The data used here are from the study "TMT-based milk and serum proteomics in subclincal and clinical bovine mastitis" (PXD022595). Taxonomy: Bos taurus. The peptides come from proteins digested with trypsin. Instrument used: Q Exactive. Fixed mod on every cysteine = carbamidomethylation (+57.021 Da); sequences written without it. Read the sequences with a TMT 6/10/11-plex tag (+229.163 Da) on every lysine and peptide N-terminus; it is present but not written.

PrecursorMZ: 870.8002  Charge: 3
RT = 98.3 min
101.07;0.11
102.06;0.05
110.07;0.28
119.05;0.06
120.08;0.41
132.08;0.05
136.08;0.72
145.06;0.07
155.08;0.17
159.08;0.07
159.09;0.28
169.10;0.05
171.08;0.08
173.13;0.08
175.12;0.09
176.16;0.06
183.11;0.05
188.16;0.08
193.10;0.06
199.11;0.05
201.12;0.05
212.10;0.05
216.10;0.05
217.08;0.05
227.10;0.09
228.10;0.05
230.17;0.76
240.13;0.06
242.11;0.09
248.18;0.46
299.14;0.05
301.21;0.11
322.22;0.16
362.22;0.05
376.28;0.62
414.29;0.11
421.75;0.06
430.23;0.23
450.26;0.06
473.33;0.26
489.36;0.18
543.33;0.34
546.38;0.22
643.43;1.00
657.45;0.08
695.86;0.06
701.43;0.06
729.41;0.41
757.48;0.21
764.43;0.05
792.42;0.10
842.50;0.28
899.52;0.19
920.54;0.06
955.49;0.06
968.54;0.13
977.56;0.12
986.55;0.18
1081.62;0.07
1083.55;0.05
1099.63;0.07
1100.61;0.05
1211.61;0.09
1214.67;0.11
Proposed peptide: ALEWLGSIDSSGSTGYNPGLK, 0.99
Modified residues: only the fixed ones; Error: +1.7 ppm; Intensity explained: 66%; Bond coverage: 16 of 20
Assignments: 102.06: immonium E; 136.08: immonium Y; 145.06: GS internal; 155.08: PG internal; 159.08: TG internal; 159.09: immonium W; 173.13: SI-CO internal; 183.11: SI-H2O internal; 201.12: SI internal; 212.10: NP internal; 230.17: intact tag; 301.21: b1+; 322.22: y4++; 376.28: y1+; 414.29: b2+; 489.36: y2+; 543.33: b3+; 546.38: y3+; 643.43: y4+; 729.41: b4+; 757.48: y5+; 842.50: b5+; 899.52: b6+; 920.54: y6+; 968.54: b7-H2O+; 977.56: y7+; 986.55: b7+; 1081.62: b8-H2O+; 1099.63: b8+; 1214.67: b9+